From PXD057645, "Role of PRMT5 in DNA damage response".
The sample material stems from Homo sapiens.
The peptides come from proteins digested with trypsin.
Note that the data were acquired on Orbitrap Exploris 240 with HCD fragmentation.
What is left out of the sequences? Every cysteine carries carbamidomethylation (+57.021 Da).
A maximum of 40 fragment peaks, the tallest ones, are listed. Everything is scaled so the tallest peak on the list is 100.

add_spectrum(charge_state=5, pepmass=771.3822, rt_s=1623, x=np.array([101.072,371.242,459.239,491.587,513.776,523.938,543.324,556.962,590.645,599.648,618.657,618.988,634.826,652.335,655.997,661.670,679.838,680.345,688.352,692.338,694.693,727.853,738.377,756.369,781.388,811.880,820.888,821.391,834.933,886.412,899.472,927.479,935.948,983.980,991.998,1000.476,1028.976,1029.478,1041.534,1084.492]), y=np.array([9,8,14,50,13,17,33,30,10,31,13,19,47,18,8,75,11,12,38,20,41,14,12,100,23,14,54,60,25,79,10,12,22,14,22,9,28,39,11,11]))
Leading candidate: RPYGRRPQYSNPPVQGEVMEGADNQGAGEQGRPVR (prob. 90%)
Modified residues: none; Chemical formula: C161H254N56O53S; Mass error: +3.2 ppm; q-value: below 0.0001; Protein: Y-box-binding protein 1 (YBX1, P67809); Location: 200-234; Protein's organism: Homo sapiens; Measured neutral mass: 3851.875 Da
Peak labels:
| m/z | ion |
|---|---|
| 101.07 | imm Q |
| 371.24 | y3 |
| 459.24 | b11+++ |
| 491.59 | b12+++ |
| 513.78 | y10++ |
| 523.94 | b13+++ |
| 556.96 | b14+++ |
| 599.65 | b15+++ |
| 618.66 | b16+++ |
| 618.99 | b16+++ isotope |
| 634.83 | y12++ |
| 661.67 | b17+++ |
| 679.84 | b11-NH3++ |
| 680.35 | b11-NH3++ isotope |
| 688.35 | b11++ |
| 692.34 | y13++ |
| 694.69 | b18+++ |
| 727.85 | y14++ |
| 738.38 | b19+++ |
| 756.37 | y15++ |
| 781.39 | b20+++ |
| 811.88 | y16-H2O++ |
| 820.89 | y16++ |
| 821.39 | y16++ isotope |
| 834.93 | b14++ |
| 886.41 | y17++ |
| 927.48 | b16++ |
| 935.95 | y18++ |
| 992.00 | b17++ |
| 1000.48 | y19++ |
| 1028.98 | y20++ |
| 1029.48 | y20++ isotope |
| 1041.53 | b18++ |
| 1084.49 | y21-NH3++ |